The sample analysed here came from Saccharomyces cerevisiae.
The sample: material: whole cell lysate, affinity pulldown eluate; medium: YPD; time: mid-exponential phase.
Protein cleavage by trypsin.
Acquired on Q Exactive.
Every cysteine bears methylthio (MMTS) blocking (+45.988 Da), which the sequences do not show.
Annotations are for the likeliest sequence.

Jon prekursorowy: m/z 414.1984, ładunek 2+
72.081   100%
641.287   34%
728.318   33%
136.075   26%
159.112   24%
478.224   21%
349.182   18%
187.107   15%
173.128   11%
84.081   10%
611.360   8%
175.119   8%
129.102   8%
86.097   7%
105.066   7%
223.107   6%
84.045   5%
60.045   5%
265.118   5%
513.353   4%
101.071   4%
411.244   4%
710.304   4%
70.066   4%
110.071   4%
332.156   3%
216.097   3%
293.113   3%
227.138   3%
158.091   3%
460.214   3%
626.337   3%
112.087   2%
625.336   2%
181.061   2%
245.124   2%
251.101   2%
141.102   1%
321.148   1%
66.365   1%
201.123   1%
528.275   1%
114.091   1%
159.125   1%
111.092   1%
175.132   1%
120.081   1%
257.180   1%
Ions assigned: {"175.119": "y1 +R", "349.182": "y3 +SS", "478.224": "y4 +E", "641.287": "y5 +Y", "321.148": "y5++", "728.318": "y6 +S", "187.107": "b2 +VS", "158.091": "y1-NH3", "245.124": "y2-NH3", "460.214": "y4-H2O", "710.304": "y6-H2O", "332.156": "b3-H2O", "159.112": "a2", "223.107": "int. SY-CO", "251.101": "int. SY", "265.118": "int. YE-CO", "293.113": "int. YE", "60.045": "immonium S", "72.081": "immonium V", "84.045": "immonium E-H2O", "112.087": "immonium R-NH3", "136.075": "immonium Y"}
Best candidate: VSYESSR - near certain
Mods: none | Elemental formula: C34H54N10O14 | Calculated mass: 826.3821 Da | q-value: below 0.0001 | Protein match: ADP-ribosylation factor guanine nucleotide-exchange factor SEC7 (SEC7, P11075) | Position in protein: 1219-1225 | Taxon: Saccharomyces cerevisiae